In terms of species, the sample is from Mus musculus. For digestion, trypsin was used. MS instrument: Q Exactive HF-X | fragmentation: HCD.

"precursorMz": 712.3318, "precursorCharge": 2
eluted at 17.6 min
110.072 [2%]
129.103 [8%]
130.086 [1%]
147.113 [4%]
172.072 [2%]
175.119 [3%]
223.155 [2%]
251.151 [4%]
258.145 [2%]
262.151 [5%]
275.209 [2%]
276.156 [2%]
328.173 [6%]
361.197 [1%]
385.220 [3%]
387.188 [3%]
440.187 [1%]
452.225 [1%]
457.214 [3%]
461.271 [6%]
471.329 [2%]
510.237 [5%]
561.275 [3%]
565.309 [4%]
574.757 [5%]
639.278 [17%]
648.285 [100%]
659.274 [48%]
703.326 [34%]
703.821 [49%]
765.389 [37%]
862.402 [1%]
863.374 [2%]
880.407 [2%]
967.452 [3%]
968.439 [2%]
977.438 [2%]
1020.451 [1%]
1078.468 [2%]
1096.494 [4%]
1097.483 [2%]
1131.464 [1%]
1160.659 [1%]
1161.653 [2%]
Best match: GNRESDGFREEK
Conf.: 99%
PTMs: none
Molecular formula: C57H90N20O23
Calculated monoisotopic mass: 1422.6488 Da
Precursor error: +0.2 ppm
Intensity explained: 61%
Cleavages seen: 7 of 11
Source protein: Bcl-2-associated transcription factor 1 (Bclaf1, Q8K019)
Position in protein: 444-455
Taxon: Mus musculus
Precursor neutral mass: 1422.649 Da
Order not shown by the fragments: G1-N2, S5-D6, G7-R9
Peak annotations:
ion	m/z
y1	147.113
y2	276.156
y6	765.389
y8	967.452
y9	1096.494
b2	172.072
b3	328.173
b4	457.214
b6	659.274
b9²⁺	510.237
b10²⁺	574.757
b11²⁺	639.278
y1-H2O	129.103
y1-NH3	130.086
y2-H2O	258.145
y3-H2O	387.188
y7-H2O	862.402
b4-NH3	440.187
precursor-H2O²⁺	703.326
precursor-NH3²⁺	703.821
internal GFR	361.197